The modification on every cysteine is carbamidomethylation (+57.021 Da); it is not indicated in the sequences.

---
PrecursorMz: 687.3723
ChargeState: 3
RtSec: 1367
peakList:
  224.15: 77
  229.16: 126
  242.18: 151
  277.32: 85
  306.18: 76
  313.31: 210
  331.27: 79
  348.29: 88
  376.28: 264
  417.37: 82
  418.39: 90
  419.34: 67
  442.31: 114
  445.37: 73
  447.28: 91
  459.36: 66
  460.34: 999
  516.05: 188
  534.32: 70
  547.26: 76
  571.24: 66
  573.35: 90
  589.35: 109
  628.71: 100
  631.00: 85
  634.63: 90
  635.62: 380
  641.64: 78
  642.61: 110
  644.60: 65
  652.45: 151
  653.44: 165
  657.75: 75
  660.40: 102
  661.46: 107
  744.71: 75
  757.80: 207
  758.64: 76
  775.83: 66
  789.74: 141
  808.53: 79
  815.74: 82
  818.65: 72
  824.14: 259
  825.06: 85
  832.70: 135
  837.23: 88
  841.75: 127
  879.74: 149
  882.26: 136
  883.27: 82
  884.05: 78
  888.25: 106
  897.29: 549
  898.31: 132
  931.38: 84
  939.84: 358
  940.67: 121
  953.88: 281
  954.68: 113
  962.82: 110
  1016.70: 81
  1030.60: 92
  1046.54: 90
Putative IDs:
#1 K[Label:13C(6)15N(2)]R[Label:13C(6)15N(4)]DELGFR[Label:13C(6)15N(4)]PEYSASQLK[Label:13C(6)15N(2)] [firm, 99%]
Mods: a heavy SILAC label on K1, a heavy SILAC label on R2, a heavy SILAC label on R8 and a heavy SILAC label on K17; Calculated monoisotopic mass: 2059.0936 Da; Matched intensity: 25%; Bond coverage: 8 of 16; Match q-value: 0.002; Species: Mus musculus; Neutral mass: 2059.095 Da
Interpreted peaks: 242.18 y4++, 418.39 b3+, 516.05 y9++ or b8++, 547.26 b4+, 628.71 b10++, 660.40 b5+, 757.80 y13++, 789.74 b13++, 824.14 b14-H2O++, 879.74 y15++, 897.29 b15++, 962.82 y16++, 1030.60 b8+ or y9+

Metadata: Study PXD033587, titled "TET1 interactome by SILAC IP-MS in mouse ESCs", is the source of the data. Taxonomy: Mus musculus. Sample details: material: embryonic stem cells; silac mix: empty vector IP (light) vs Tet1 FLAG IP (heavy). Protease for the digest: trypsin. Peptides were fragmented with CID and the spectra were recorded on LTQ Orbitrap Velos. The fragment scans are low resolution (about ±0.5 m/z).